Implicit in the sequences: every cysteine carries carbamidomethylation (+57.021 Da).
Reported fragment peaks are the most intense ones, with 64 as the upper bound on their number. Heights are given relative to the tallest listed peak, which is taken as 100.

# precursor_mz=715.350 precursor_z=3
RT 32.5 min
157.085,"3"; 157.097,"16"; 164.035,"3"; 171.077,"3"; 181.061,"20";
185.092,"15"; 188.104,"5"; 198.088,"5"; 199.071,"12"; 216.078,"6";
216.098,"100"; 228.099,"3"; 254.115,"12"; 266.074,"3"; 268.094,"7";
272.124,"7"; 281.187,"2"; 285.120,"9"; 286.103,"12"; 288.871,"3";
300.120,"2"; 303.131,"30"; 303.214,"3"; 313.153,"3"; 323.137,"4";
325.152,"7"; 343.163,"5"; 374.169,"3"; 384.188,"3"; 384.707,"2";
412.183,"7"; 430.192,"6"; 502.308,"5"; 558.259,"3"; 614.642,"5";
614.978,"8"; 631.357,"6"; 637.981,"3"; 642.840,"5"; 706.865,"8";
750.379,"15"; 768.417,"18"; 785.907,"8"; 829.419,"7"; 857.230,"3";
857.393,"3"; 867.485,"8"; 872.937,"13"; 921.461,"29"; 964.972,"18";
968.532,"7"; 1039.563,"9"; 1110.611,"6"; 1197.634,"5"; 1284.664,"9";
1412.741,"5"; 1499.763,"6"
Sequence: SQSPSSASGASSAATVHEQARK, 99%
Modified residues: none | Formula: C85H142N30O35 | Explained intensity: 83% | Bond coverage: 17 of 21 | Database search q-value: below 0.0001
Explained peaks: 157.097: int. SP-28, 185.092: int. SP, 188.104: a2, 198.088: b2-18, 199.071: b2-17, 216.098: b2, 254.115: int. SPS-18, 272.124: int. SPS, 285.120: b3-18, 286.103: b3-17, 303.131: b3, 303.214: y2, 313.153: int. QSP, 343.163: int. PSSA, 384.707: y6^2, 430.192: int. PSSAS, 502.308: y4, 614.642: y19^3, 614.978: y19^3+i, 631.357: y5, 642.840: y12^2, 706.865: y14^2, 750.379: y15^2, 768.417: y6, 785.907: y16^2, 829.419: y17^2, 867.485: y7, 872.937: y18^2, 921.461: y19^2, 964.972: y20^2, 968.532: y8, 1039.563: y9, 1110.611: y10, 1197.634: y11, 1284.664: y12, 1412.741: y14, 1499.763: y15

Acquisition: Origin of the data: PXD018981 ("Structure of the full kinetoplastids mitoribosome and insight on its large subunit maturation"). Species listed for the study: Leishmania tarentolae and Trypanosoma cruzi cruzi. The protein sample was treated with trypsin for digestion. Note that the data were acquired on Q Exactive with HCD fragmentation.